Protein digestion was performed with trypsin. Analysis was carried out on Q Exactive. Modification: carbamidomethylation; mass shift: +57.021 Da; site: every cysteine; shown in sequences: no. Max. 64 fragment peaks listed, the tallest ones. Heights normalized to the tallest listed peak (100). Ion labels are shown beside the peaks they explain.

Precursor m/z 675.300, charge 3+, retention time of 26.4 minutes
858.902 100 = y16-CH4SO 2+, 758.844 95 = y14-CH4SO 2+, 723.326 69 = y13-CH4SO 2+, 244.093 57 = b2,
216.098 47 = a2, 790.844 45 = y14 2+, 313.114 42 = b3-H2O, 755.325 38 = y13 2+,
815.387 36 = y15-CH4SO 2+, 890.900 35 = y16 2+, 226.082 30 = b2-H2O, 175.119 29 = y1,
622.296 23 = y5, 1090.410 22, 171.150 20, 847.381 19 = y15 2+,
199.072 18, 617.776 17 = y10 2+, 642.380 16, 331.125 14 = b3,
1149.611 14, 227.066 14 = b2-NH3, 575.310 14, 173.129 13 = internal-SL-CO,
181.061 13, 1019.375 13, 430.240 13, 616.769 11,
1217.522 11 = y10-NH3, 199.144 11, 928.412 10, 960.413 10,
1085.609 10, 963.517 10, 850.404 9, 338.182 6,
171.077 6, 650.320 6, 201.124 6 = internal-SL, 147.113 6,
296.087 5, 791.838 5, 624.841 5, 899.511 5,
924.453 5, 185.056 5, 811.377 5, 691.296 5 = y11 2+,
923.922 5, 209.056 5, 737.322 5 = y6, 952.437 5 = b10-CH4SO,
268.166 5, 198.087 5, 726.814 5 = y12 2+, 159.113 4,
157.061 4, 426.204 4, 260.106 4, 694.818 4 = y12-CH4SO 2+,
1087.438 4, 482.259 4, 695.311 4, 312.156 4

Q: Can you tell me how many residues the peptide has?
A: The peptide is 18 residues long.

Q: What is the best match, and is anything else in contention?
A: NESLAGAM[+15.9949]PERDDSCTVR
Confidence: 0.99

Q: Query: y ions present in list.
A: y1, y5, y6, y10, y11, y12, y13, y14, y15 and y16.

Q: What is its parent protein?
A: RRM domain-containing protein (PANT1444_LOCUS3786, A0A7S0E5N5), residues 226 to 243.

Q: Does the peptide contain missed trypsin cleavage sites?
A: 1 missed, following R11.